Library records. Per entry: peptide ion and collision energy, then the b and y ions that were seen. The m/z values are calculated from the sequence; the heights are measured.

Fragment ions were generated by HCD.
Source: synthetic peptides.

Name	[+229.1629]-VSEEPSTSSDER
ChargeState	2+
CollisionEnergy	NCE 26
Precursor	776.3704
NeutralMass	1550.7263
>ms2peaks
m/z=175.119 I=13 annotation=y1
m/z=304.162 I=100 annotation=y2
m/z=329.239 I=17 annotation=b1
m/z=416.271 I=4 annotation=b2
m/z=419.188 I=1 annotation=y3
m/z=545.313 I=10 annotation=b3
m/z=593.253 I=1 annotation=y5
m/z=674.356 I=31 annotation=b4
m/z=858.441 I=2 annotation=b6
m/z=878.385 I=24 annotation=y8
m/z=959.488 I=3 annotation=b7
m/z=1007.428 I=8 annotation=y9
m/z=1223.502 I=15 annotation=y11
m/z=1248.579 I=70 annotation=b10
m/z=1377.622 I=8 annotation=b11

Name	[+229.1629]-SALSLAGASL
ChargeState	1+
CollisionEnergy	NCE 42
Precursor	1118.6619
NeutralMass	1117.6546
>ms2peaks
m/z=132.102 I=1 annotation=y1
m/z=219.134 I=3 annotation=y2
m/z=317.202 I=65 annotation=b1
m/z=388.239 I=100 annotation=b2
m/z=501.323 I=69 annotation=b3
m/z=588.355 I=75 annotation=b4
m/z=701.440 I=13 annotation=b5
m/z=772.477 I=8 annotation=b6
m/z=829.498 I=6 annotation=b7

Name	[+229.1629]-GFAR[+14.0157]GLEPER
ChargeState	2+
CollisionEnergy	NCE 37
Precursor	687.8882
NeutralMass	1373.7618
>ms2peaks
m/z=175.119 I=100 annotation=y1
m/z=287.192 I=7 annotation=b1
m/z=304.162 I=3 annotation=y2
m/z=401.214 I=100 annotation=y3
m/z=434.260 I=11 annotation=b2
m/z=487.785 I=33 annotation=b7²⁺
m/z=505.297 I=8 annotation=b3
m/z=536.311 I=3 annotation=b8²⁺
m/z=600.832 I=28 annotation=b9²⁺
m/z=643.341 I=5 annotation=y5
m/z=675.414 I=5 annotation=b4
m/z=700.362 I=18 annotation=y6
m/z=845.519 I=3 annotation=b6
m/z=974.562 I=54 annotation=b7
m/z=1200.657 I=44 annotation=b9

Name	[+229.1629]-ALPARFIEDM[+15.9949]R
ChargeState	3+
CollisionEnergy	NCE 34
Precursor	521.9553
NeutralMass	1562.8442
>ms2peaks
m/z=175.119 I=5 annotation=y1
m/z=301.207 I=3 annotation=b1
m/z=322.154 I=32 annotation=y2
m/z=369.745 I=7 annotation=b5²⁺
m/z=414.291 I=9 annotation=b2
m/z=437.181 I=1 annotation=y3
m/z=443.279 I=1 annotation=b6²⁺
m/z=499.821 I=2 annotation=b7²⁺
m/z=564.342 I=6 annotation=b8²⁺
m/z=566.224 I=2 annotation=y4
m/z=582.381 I=2 annotation=b4
m/z=621.856 I=100 annotation=b9²⁺
m/z=695.374 I=1 annotation=b10²⁺

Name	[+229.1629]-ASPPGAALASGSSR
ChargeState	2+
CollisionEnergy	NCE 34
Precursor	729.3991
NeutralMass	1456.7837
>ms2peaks
m/z=175.119 I=13 annotation=y1
m/z=262.151 I=3 annotation=y2
m/z=301.207 I=62 annotation=b1
m/z=349.183 I=1 annotation=y3
m/z=388.239 I=100 annotation=b2
m/z=406.204 I=3 annotation=y4
m/z=485.292 I=2 annotation=b3
m/z=487.257 I=9 annotation=y11²⁺
m/z=493.237 I=5 annotation=y5
m/z=535.783 I=49 annotation=y12²⁺
m/z=564.274 I=5 annotation=y6
m/z=579.299 I=2 annotation=y13²⁺
m/z=639.366 I=2 annotation=b5
m/z=677.358 I=4 annotation=y7
m/z=710.403 I=7 annotation=b6
m/z=748.395 I=4 annotation=y8
m/z=781.441 I=12 annotation=b7
m/z=819.432 I=2 annotation=y9
m/z=876.453 I=4 annotation=y10
m/z=894.525 I=6 annotation=b8
m/z=965.562 I=5 annotation=b9
m/z=973.506 I=13 annotation=y11
m/z=1052.594 I=4 annotation=b10
m/z=1070.559 I=37 annotation=y12
m/z=1109.615 I=1 annotation=b11
m/z=1157.591 I=16 annotation=y13
m/z=1283.679 I=2 annotation=b13

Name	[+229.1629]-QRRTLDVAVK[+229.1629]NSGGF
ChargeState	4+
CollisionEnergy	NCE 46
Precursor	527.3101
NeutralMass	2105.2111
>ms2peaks
m/z=120.081 I=100 annotation=immonium F
m/z=166.086 I=60 annotation=y1
m/z=223.108 I=18 annotation=y2
m/z=280.129 I=2 annotation=y3
m/z=333.868 I=39 annotation=b6³⁺
m/z=335.719 I=2 annotation=b3²⁺
m/z=358.229 I=3 annotation=b1
m/z=366.891 I=5 annotation=b7³⁺
m/z=390.570 I=7 annotation=b8³⁺
m/z=442.785 I=6 annotation=b5²⁺
m/z=500.298 I=64 annotation=b6²⁺
m/z=514.330 I=4 annotation=b2
m/z=542.679 I=11 annotation=b10³⁺
m/z=549.833 I=10 annotation=b7²⁺
m/z=580.693 I=6 annotation=b11³⁺
m/z=585.351 I=15 annotation=b8²⁺
m/z=609.704 I=2 annotation=b12³⁺
m/z=628.711 I=3 annotation=b13³⁺
m/z=634.885 I=5 annotation=b9²⁺
m/z=838.462 I=2 annotation=y6

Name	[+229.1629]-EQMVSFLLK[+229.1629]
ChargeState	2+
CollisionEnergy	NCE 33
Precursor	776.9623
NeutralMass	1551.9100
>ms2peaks
m/z=359.213 I=67 annotation=b1
m/z=376.276 I=100 annotation=y1
m/z=487.271 I=54 annotation=b2
m/z=489.360 I=51 annotation=y2
m/z=602.444 I=32 annotation=y3
m/z=618.312 I=60 annotation=b3
m/z=717.380 I=54 annotation=b4
m/z=749.512 I=23 annotation=y4
m/z=804.412 I=30 annotation=b5
m/z=836.544 I=55 annotation=y5
m/z=935.613 I=21 annotation=y6
m/z=951.481 I=21 annotation=b6
m/z=1064.565 I=27 annotation=b7
m/z=1066.653 I=12 annotation=y7
m/z=1177.649 I=18 annotation=b8
m/z=1194.712 I=14 annotation=y8

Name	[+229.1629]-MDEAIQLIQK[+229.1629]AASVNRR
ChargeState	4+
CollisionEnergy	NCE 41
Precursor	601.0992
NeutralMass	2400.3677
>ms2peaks
m/z=175.119 I=37 annotation=y1
m/z=316.185 I=1 annotation=y5²⁺
m/z=331.220 I=2 annotation=y2
m/z=361.211 I=5 annotation=b1
m/z=387.222 I=1 annotation=y7²⁺
m/z=420.256 I=2 annotation=y9³⁺
m/z=457.951 I=4 annotation=y10³⁺
m/z=476.238 I=23 annotation=b2
m/z=495.646 I=3 annotation=y11³⁺
m/z=538.332 I=4 annotation=y12³⁺
m/z=544.331 I=1 annotation=y4
m/z=565.851 I=6 annotation=y8²⁺
m/z=576.026 I=2 annotation=y13³⁺
m/z=599.706 I=1 annotation=y14³⁺
m/z=605.280 I=57 annotation=b3
m/z=629.881 I=16 annotation=y9²⁺
m/z=631.363 I=3 annotation=y5
m/z=642.720 I=2 annotation=y15³⁺
m/z=676.317 I=100 annotation=b4
m/z=686.423 I=21 annotation=y10²⁺
m/z=702.401 I=3 annotation=y6
m/z=742.965 I=18 annotation=y11²⁺
m/z=743.093 I=2 annotation=b16³⁺
m/z=773.438 I=3 annotation=y7
m/z=789.401 I=32 annotation=b5
m/z=806.994 I=14 annotation=y12²⁺
m/z=863.536 I=2 annotation=y13²⁺
m/z=899.055 I=1 annotation=y14²⁺
m/z=917.460 I=21 annotation=b6
m/z=1021.089 I=1 annotation=y16²⁺
m/z=1030.544 I=4 annotation=b7

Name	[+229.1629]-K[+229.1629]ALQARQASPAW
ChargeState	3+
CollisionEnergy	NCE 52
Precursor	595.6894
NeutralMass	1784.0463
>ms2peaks
m/z=205.097 I=45 annotation=y1
m/z=276.134 I=27 annotation=y2
m/z=294.218 I=31 annotation=b1²⁺
m/z=329.736 I=48 annotation=b2²⁺
m/z=373.187 I=9 annotation=y3
m/z=386.278 I=74 annotation=b3²⁺
m/z=450.308 I=100 annotation=b4²⁺
m/z=485.826 I=48 annotation=b5²⁺
m/z=563.877 I=41 annotation=b6²⁺
m/z=587.428 I=31 annotation=b1
m/z=627.906 I=5 annotation=b7²⁺
m/z=658.465 I=15 annotation=b2
m/z=663.424 I=4 annotation=b8²⁺
m/z=771.549 I=13 annotation=b3
m/z=899.608 I=14 annotation=b4
m/z=970.645 I=7 annotation=b5

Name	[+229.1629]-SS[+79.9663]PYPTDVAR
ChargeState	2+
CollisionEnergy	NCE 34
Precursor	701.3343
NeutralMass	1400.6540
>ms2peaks
m/z=175.119 I=50 annotation=y1
m/z=246.156 I=8 annotation=y2
m/z=317.202 I=27 annotation=b1
m/z=345.224 I=98 annotation=y3
m/z=460.251 I=6 annotation=y4
m/z=484.201 I=24 annotation=b2
m/z=561.299 I=1 annotation=y5
m/z=658.352 I=33 annotation=y6
m/z=744.317 I=18 annotation=b4
m/z=821.415 I=3 annotation=y7
m/z=918.468 I=100 annotation=y8
m/z=1057.444 I=9 annotation=b7
m/z=1156.512 I=2 annotation=b8